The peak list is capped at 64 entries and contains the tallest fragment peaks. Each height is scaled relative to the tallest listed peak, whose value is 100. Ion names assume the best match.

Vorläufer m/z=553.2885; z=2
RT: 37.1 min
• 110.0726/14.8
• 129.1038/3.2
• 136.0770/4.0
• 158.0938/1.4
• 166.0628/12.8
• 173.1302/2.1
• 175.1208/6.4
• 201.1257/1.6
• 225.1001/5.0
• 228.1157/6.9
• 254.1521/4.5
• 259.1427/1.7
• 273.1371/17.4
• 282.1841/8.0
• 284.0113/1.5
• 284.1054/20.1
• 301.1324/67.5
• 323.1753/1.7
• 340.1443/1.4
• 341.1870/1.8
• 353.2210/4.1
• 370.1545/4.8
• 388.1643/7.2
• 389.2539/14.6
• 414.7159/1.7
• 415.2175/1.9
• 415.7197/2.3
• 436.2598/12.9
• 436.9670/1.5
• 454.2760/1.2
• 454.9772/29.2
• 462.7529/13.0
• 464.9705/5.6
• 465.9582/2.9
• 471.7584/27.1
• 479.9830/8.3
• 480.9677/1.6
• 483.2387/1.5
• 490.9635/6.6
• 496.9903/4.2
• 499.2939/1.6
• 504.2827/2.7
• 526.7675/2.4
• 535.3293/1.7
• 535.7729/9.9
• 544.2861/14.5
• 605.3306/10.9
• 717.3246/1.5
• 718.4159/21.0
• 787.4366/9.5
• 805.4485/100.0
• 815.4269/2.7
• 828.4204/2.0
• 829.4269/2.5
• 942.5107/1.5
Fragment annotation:
175.12	y1
389.25	y3
504.28	y4
605.33	y5
718.42	y6
805.45	y7
942.51	y8
471.76	y8^2
301.13	b2
388.16	b3
717.32	b6
158.09	y1-NH3
259.14	y2-NH3
787.44	y7-H2O
462.75	y8-H2O^2
370.15	b3-H2O
483.24	b4-H2O
273.14	a2
544.29	precursor-H2O^2
173.13	int(SL-CO)
201.13	int(SL)
225.10	int(HS)
110.07	immonium H
136.08	immonium Y
Peptide candidates:
#1 YHSLTDLTR (0.99)
PTMs: none | Molecular formula: C48H76N14O16 | Calculated monoisotopic mass: 1104.5564 Da | Share of listed intensity explained: 68% | Backbone bonds with an ion: 7 of 8 | Protein's organism: Homo sapiens | Measured neutral mass: 1104.562 Da | Residues the ladder does not order: L7-T8

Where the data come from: The sample was sourced from Homo sapiens. Fragmentation mode: HCD.